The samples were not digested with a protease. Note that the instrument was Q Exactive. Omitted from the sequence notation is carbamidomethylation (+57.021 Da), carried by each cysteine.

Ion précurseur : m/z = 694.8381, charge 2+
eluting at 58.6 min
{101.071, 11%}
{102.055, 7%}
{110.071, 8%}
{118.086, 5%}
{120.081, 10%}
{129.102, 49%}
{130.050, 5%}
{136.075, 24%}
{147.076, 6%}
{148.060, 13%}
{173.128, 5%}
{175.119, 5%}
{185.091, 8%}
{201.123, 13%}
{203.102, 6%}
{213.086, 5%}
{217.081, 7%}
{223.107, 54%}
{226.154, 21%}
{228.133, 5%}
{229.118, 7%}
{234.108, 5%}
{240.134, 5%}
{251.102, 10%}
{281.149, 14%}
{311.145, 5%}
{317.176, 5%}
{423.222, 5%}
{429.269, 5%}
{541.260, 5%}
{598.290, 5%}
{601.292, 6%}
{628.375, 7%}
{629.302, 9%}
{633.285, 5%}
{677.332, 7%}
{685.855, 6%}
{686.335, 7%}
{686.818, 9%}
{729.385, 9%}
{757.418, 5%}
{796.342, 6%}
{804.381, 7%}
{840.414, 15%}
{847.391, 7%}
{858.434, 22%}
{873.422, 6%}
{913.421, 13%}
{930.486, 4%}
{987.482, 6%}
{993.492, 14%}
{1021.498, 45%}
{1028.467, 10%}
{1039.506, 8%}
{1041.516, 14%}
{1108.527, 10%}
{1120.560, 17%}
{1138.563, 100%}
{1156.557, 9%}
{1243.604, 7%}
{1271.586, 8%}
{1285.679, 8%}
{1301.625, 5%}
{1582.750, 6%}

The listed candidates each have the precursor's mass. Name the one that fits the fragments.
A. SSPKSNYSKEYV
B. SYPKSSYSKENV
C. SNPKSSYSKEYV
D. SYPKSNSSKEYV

D = SYPKSNSSKEYV. Matched b and y ions stand at 6 for A, 7 for B, 6 for C and 10 for D.

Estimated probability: 99%
Peak assignments: 118.086 y1+, 281.149 y2+, 913.421 y8+, 1041.516 y9+, 1138.563 y10+, 1301.625 y11+, 251.102 b2+, 677.332 b6+, 1108.527 b10+, 1271.586 b11+, 1120.560 y10-H2O+, 223.107 a2+, 601.292 int PKSNSS, 102.055 immonium E, 136.075 immonium Y